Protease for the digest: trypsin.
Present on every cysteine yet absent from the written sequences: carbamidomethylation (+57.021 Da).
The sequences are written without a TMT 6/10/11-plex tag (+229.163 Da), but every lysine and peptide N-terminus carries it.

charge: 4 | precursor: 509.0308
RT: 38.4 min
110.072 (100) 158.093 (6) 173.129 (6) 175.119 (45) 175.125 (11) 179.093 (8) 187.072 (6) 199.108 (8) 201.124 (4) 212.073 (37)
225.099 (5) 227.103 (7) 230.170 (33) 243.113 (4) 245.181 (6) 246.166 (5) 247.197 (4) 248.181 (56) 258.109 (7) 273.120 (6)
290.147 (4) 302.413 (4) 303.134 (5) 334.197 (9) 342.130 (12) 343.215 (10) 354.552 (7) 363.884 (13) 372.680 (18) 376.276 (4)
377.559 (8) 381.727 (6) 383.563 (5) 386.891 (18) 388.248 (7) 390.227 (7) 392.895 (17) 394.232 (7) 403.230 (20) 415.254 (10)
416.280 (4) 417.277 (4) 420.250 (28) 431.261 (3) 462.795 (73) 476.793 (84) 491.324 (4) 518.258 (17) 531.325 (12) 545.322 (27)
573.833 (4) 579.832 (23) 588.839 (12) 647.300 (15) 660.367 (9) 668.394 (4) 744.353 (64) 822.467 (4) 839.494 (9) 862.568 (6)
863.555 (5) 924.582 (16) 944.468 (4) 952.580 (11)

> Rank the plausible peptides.
GRLEPGIHSIPEDLDR [confident]

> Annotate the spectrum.
110.072 imm H; 158.093 y1-17; 173.129 int. SI-28; 175.119 y1; 199.108 int. EP-28; 201.124 int. SI; 225.099 int. HS; 227.103 int. EP; 230.170 cleaved tag; 273.120 y2-17; 290.147 y2; 342.130 int. PED; 343.215 b4^2; 363.884 b8^3; 372.680 y6^2; 392.895 b9^3; 403.230 y3; 420.250 b6^2; 476.793 b7^2; 518.258 y4; 545.322 b8^2; 579.832 b9-18^2; 588.839 b9^2; 647.300 y5; 668.394 b4-17; 744.353 y6; 822.467 b6-17; 839.494 b6; 924.582 a7; 944.468 y8; 952.580 b7

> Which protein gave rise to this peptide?
Adenosylhomocysteinase (ahcY, Q31QL9), residues 379 to 394 (shared; other genes: 1).

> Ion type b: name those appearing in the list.
b4, b6, b7, b8 and b9.

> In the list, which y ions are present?
y1, y2, y3, y4, y5, y6 and y8.